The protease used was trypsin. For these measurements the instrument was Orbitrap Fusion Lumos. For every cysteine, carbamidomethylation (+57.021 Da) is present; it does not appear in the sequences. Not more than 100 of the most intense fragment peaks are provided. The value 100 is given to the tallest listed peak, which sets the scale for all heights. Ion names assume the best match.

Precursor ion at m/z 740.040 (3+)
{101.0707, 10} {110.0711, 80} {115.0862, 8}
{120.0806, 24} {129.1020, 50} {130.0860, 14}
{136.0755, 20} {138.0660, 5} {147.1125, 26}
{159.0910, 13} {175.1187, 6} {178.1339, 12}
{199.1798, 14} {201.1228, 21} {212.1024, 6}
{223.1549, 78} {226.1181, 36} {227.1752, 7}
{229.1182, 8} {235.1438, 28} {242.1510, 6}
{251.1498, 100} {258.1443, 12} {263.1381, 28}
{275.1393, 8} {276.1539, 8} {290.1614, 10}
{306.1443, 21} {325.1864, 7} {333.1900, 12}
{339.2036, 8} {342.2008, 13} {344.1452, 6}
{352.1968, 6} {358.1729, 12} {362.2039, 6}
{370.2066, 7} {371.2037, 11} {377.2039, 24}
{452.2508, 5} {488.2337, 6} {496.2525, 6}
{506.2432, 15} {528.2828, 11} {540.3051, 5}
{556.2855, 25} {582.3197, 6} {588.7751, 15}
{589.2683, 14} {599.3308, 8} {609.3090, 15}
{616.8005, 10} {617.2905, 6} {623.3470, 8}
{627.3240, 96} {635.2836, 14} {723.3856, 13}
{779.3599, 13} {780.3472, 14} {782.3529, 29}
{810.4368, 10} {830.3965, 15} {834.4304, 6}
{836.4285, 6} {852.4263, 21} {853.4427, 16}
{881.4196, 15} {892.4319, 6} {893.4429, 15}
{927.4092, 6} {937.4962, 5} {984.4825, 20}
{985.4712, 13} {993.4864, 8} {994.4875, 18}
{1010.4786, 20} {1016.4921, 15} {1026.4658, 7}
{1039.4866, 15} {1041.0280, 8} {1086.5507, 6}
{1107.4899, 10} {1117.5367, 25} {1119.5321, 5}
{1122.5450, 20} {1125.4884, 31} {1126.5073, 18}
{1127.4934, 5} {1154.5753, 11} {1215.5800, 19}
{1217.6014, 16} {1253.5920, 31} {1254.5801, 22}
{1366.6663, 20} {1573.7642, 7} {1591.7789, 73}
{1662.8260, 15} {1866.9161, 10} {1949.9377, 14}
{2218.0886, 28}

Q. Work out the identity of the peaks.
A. [(251.1498, "b2"), (627.3240, "b6"), (110.0711, "imm. H"), (223.1549, "a2"), (1591.7789, "y13"), (129.1020, "y1-H2O"), (226.1181, "PQ internal"), (1125.4884, "y9"), (1253.5920, "y10"), (782.3529, "y6"), (2218.0886, "prec"), (147.1125, "y1"), (556.2855, "b5"), (377.2039, "y3"), (120.0806, "imm. F"), (201.1228, "EV-CO internal"), (852.4263, "b8"), (306.1443, "TGF internal"), (1010.4786, "y8"), (1366.6663, "y11"), (984.4825, "y17^2"), (881.4196, "y7"), (1662.8260, "y14"), (506.2432, "y4"), (609.3090, "b6-H2O"), (130.0860, "y1-NH3"), (1949.9377, "y17-H2O"), (635.2836, "y5"), (258.1443, "y2-H2O"), (1107.4899, "y9-H2O"), (1866.9161, "y16"), (101.0707, "imm. Q"), (599.3308, "a6"), (1041.0280, "y18^2"), (276.1539, "y2"), (229.1182, "EV internal"), (339.2036, "PQI internal"), (1573.7642, "y13-H2O"), (488.2337, "y4-H2O"), (352.1968, "b3"), (344.1452, "DEV internal"), (834.4304, "b8-H2O"), (242.1510, "QI internal"), (582.3197, "PQIKD internal")]

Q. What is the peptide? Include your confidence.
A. HLTGFAPQIKDEVFEETEK (high, 99%)

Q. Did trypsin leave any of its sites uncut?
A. 1 skipped, after K10.

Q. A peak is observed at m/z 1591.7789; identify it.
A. The m/z 1591.7789 peak is y13, meaning the last 13 residues (PQIKDEVFEETEK), charge 1+.